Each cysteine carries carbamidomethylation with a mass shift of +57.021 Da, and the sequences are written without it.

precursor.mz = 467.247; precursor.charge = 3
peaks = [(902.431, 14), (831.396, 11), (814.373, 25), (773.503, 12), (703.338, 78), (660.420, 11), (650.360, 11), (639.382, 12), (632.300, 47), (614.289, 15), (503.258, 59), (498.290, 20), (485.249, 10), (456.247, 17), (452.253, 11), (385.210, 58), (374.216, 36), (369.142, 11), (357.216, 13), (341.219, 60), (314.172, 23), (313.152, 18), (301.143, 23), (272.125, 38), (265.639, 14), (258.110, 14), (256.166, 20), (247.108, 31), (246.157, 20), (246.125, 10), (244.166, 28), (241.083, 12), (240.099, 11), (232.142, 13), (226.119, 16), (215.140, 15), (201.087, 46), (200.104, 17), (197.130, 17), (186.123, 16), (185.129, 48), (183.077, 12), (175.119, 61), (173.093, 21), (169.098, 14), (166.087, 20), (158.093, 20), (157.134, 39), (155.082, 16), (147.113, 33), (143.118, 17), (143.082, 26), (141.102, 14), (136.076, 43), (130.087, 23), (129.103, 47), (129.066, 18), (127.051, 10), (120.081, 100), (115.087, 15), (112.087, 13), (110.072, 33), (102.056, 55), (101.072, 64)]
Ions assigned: 175.119 (y1+); 246.157 (y2+); 374.216 (y3+); 503.258 (y4+); 632.300 (y5+); 703.338 (y6+); 831.396 (y7+); 902.431 (y8+); 185.129 (b2+); 256.166 (b3+); 385.210 (b4+); 498.290 (b5+); 158.093 (y1-NH3+); 485.249 (y4-H2O+); 614.289 (y5-H2O+); 814.373 (y7-NH3+); 157.134 (a2+); 357.216 (a4+); 272.125 (int AAE); 314.172 (int AEI); 101.072 (imm. Q); 102.056 (imm. E); 112.087 (imm. R-NH3)
Leading candidate: IAAEIAQAEEQAR (99%)
Modifications: none | Elemental formula: C58H98N18O22 | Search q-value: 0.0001 | Measured neutral mass: 1398.719 Da

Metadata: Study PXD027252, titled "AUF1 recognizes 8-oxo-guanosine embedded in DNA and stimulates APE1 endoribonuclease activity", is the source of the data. Organism of origin: Homo sapiens. Enzymatic digestion was performed using trypsin. For these measurements the instrument was Q Exactive and fragmentation was done by HCD.